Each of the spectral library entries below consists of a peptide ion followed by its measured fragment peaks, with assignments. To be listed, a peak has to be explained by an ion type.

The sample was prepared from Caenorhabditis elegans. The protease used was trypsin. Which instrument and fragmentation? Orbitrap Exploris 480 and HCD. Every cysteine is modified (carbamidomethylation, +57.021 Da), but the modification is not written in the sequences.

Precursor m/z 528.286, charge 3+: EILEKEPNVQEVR
175.118 40 y1
215.138 100 a2
243.133 29 b2
274.186 25 y2
403.228 29 y3
500.270 18 internal LEKE
514.261 15 y4-NH3
531.283 53 y4
549.796 28 y9(2+)
630.354 26 y5
670.860 15 y11(2+)
724.383 21 b6-H2O
841.449 89 y7
970.495 26 y8
Confidence: 0.99